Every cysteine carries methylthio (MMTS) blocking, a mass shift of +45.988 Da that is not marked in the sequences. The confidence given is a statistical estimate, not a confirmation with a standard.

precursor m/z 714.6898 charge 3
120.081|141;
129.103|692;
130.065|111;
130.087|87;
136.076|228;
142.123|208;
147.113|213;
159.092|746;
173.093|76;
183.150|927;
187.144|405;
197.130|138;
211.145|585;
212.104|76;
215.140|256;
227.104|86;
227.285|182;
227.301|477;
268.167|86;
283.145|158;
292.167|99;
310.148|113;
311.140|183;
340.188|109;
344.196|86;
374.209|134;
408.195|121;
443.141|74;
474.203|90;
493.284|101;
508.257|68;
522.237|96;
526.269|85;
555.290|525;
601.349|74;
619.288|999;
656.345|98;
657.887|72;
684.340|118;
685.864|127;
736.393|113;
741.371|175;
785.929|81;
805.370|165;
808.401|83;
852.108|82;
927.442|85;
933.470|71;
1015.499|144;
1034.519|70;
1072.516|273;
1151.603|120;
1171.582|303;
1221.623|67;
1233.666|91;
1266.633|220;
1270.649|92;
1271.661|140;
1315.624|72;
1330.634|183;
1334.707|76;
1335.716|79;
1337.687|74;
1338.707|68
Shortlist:
- PLYFYKPELWWPNGM[Oxidation]GK | 99%
Chemical formula: C106H144N22O24S
Theoretical neutral mass: 2141.0445 Da
Share of listed intensity explained: 63%
Measured neutral mass: 2141.048 Da
Order not shown by the fragments: P1-L2, F4-Y5, P7-L9, G14-G16
What each peak is: 147.113 y1; 408.195 y4; 522.237 y5; 619.288 y6; 310.148 y6^2+; 805.370 y7; 1330.634 y11; 211.145 b2; 374.209 b3; 684.340 b5; 1151.603 b9; 1337.687 b10; 129.103 y1-18; 130.087 y1-17; 344.196 y4-64; 555.290 y6-64; 741.371 y7-64; 1266.633 y11-64; 183.150 a2; 656.345 a5; 212.104 int PN; 227.104 int PE; 283.145 int YF-28; 292.167 int YK; 311.140 int YF; 340.188 int PEL; 474.203 int YFY; 526.269 int PELW; 120.081 immonium F; 136.076 immonium Y; 159.092 immonium W

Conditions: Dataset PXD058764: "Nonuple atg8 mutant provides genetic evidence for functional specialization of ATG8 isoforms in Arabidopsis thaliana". organism=Arabidopsis thaliana. Conditions of this sample: strain: Col-0; material: seedlings, 7-day-old; extract: streptavidin pull-down of biotinylated proteins, on-bead trypsin digest. enzyme=trypsin. Tandem mass spectra were obtained on Orbitrap Exploris 480 by means of HCD fragmentation.